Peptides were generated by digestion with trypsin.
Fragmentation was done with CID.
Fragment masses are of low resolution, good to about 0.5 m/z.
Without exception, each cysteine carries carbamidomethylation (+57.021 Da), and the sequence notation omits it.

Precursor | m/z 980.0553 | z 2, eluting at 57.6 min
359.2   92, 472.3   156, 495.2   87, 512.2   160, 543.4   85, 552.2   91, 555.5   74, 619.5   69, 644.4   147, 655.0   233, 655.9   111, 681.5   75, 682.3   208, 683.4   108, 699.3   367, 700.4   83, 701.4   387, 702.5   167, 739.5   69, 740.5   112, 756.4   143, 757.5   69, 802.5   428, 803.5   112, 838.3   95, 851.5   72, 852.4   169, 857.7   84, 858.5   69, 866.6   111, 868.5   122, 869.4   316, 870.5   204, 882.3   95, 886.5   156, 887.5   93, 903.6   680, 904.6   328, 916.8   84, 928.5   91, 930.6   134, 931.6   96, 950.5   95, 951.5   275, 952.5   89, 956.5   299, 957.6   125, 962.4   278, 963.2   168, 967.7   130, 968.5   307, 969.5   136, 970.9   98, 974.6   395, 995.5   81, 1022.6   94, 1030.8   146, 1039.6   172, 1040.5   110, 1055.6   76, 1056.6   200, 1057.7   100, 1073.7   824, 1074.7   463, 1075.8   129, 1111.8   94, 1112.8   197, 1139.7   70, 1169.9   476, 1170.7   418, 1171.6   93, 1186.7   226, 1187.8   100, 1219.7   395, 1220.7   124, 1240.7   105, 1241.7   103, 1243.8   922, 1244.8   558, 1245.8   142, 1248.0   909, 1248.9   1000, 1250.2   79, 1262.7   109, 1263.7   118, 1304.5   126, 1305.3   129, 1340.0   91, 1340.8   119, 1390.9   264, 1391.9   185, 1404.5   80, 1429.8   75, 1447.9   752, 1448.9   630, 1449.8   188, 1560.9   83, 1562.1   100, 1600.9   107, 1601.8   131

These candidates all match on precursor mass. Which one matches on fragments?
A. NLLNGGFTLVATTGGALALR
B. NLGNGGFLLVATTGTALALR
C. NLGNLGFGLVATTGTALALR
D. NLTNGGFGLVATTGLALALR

C
Totals of matched b and y ions: 10 for A, 16 for B, 20 for C and 6 for D.

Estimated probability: 99%
Labelled peaks:
y3+ 359.2
y4+ 472.3
b5-NH3+ 495.2
b5+ 512.2
y5+ 543.4
y6+ 644.4
b7-NH3+ 699.3
b7-NH3+ iso1 700.4
y7+ 701.4
y7+ iso1 702.5
b8-NH3+ 756.4
b8-NH3+ iso1 757.5
y8+ 802.5
y8+ iso1 803.5
y17++ 838.3
y18++ 866.6
b9-H2O+ 868.5
b9-NH3+ 869.4
b9-NH3+ iso1 870.5
b9+ 886.5
b9+ iso1 887.5
y9+ 903.6
y9+ iso1 904.6
b10-H2O+ 967.7
b10-NH3+ 968.5
b10-NH3+ iso1 969.5
y10+ 974.6
b11-NH3+ 1039.6
b11-NH3+ iso1 1040.5
y11-H2O+ 1055.6
b11+ 1056.6
b11+ iso1 1057.7
y11+ 1073.7
y11+ iso1 1074.7
b12-H2O+ 1139.7
y12+ 1186.7
y12+ iso1 1187.8
b13-H2O+ 1240.7
y13+ 1243.8
y13+ iso1 1244.8
y14+ 1390.9
y14+ iso1 1391.9
y15-H2O+ 1429.8
y15+ 1447.9
y15+ iso1 1448.9
y16+ 1560.9
y16+ iso1 1562.1
b17+ 1600.9
b17+ iso1 1601.8